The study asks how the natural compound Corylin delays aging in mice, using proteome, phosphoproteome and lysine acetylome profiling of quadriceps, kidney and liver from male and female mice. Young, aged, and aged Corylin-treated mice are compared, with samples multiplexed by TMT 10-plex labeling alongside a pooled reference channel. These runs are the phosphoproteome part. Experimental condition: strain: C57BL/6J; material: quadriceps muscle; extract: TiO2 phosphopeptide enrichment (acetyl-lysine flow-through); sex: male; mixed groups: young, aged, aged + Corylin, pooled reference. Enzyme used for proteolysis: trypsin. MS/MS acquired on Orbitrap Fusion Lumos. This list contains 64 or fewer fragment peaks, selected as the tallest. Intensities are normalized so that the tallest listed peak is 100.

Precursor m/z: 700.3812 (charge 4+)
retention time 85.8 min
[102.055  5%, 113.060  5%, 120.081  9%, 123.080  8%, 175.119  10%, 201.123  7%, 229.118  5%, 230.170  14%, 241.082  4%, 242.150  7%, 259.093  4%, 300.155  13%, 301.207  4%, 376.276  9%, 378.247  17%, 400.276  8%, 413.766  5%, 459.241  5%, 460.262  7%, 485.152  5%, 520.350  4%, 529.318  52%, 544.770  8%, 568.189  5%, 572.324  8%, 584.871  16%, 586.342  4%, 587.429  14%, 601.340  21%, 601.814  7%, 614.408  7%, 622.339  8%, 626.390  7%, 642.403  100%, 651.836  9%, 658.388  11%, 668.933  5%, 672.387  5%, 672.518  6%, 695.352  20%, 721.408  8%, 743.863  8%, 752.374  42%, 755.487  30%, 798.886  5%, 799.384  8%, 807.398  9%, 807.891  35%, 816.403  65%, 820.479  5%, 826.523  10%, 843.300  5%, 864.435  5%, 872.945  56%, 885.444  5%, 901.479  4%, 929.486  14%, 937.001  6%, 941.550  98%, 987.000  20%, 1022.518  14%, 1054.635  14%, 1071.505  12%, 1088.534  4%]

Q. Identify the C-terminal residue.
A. Arginine (R).

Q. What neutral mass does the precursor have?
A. Taking the proton mass 1.00728 off the m/z and then multiplying by 4 gives 2797.496 Da.

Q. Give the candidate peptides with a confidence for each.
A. (+229.16)-AVEILADIIQNSTLGEAEIERER
How sure: very high, 99%

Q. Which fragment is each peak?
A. 642.403 is b4, 941.550 is b7, 816.403 is y14(2+), 872.945 is y15(2+), 529.318 is b3, 752.374 is y13(2+), 807.891 is y14-NH3(2+), 755.487 is b5, 987.000 is y17(2+), 695.352 is y12(2+), 230.170 is whole tag, 1054.635 is b8, 1022.518 is y18(2+), 929.486 is y16(2+), 300.155 is int. LAD, 1071.505 is y9-NH3, 175.119 is y1, 826.523 is b6, 807.398 is y14-H2O(2+), 651.836 is y11(2+), 400.276 is b2, 544.770 is y9(2+), 743.863 is y13-NH3(2+), 201.123 is int. VE-CO, 614.408 is a4, 242.150 is int. IQ, 460.262 is y3, 885.444 is y7-NH3, 229.118 is int. VE, 864.435 is y15-NH3(2+), 102.055 is imm E, 301.207 is b1, 1088.534 is y9

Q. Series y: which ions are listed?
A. y1, y3, y9, y11, y12, y13, y14, y15, y16, y17 and y18.

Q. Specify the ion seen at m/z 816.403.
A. That peak, m/z 816.403, is y14(2+): the last 14 residues (QNSTLGEAEIERER), charge 2+.

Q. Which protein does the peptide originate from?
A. Mitochondrial-processing peptidase subunit beta (Pmpcb, Q9CXT8), residues 153 to 175.